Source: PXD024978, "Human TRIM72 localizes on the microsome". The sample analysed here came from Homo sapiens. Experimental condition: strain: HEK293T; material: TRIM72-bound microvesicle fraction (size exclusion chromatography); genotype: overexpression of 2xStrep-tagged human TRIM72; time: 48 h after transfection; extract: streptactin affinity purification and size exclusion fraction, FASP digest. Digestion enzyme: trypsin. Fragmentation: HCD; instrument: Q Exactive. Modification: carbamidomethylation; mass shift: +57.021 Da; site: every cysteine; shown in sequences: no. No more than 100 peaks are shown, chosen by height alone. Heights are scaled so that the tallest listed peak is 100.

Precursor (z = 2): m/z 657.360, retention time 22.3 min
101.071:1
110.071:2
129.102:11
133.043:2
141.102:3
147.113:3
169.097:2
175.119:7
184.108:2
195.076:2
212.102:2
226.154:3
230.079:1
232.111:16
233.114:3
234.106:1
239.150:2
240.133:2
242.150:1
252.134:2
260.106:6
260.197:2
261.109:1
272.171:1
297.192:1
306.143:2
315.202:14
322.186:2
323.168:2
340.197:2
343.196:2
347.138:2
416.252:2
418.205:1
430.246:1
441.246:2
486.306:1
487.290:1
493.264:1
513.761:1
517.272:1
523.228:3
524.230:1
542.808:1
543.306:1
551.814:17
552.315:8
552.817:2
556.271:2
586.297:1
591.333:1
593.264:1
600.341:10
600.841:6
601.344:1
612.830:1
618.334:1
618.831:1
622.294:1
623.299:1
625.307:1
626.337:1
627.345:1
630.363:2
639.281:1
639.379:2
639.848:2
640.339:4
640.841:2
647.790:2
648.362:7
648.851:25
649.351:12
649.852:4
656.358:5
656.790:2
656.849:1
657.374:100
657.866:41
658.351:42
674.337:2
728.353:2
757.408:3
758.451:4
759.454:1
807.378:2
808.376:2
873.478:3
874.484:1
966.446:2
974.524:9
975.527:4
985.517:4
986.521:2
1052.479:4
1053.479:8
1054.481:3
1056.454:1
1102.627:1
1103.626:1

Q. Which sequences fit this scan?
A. NPKTDKLVNER [very strong]

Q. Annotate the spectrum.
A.
- y1+, 175.119
- a2+, 184.108
- b2-NH3+, 195.076
- b2+, 212.102
- int. PK, 226.154
- b3-H2O+, 322.186
- b3-NH3+, 323.168
- b3+, 340.197
- y3+, 418.205
- b4+, 441.246
- y4+, 517.272
- y9-H2O++, 542.808
- y9-NH3++, 543.306
- y9++, 551.814
- y9++ isotope, 552.315
- y9++ 2nd isotope, 552.817
- b5+, 556.271
- y10-H2O++, 591.333
- y10++, 600.341
- y10++ isotope, 600.841
- y10++ 2nd isotope, 601.344
- y5+, 630.363
- parent-H2O++, 648.362
- parent-NH3++, 648.851
- parent-NH3++ isotope, 649.351
- parent-NH3++ 2nd isotope, 649.852
- y6+, 758.451
- y6+ isotope, 759.454
- y7+, 873.478
- y7+ isotope, 874.484
- y8+, 974.524
- y8+ isotope, 975.527
- y9+, 1102.627
- y9+ isotope, 1103.626
Likely interfering peptide: CVSGTGQVSTCR [z=2] - b2+ 260.106, b3+ 347.138, y4+ 523.228, y5+ 622.294, y7+ 807.378, y10+ 1052.479